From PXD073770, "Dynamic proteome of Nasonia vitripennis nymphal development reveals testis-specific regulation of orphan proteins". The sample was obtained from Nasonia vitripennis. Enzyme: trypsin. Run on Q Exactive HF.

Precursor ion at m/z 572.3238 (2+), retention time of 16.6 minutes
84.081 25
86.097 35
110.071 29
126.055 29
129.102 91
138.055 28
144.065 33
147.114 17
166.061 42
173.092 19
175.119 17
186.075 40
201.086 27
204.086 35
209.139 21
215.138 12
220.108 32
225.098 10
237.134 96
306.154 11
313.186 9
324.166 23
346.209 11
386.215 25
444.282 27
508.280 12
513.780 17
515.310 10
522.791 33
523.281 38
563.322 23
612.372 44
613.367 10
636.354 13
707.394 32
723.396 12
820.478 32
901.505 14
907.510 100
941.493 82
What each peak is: 175.119 = y1, 386.215 = y3, 523.281 = y4, 636.354 = y5, 707.394 = y6, 820.478 = y7, 907.510 = y8, 522.791 = y9++, 237.134 = b2, 324.166 = b3, 508.280 = b5, 513.780 = y9-H2O++, 306.154 = b3-H2O, 209.139 = a2, 563.322 = prec-H2O++, 225.098 = HS internal, 86.097 = L/I immonium, 110.071 = H immonium
Top hit: VHSLALHPNR
Est. probability: 0.99
PTMs: none
Elemental formula: C50H82N18O13
Precursor error: +1.9 ppm
Matched intensity: 47%
From protein: Uncharacterized protein (A0A7M7H122)
Location: 28-37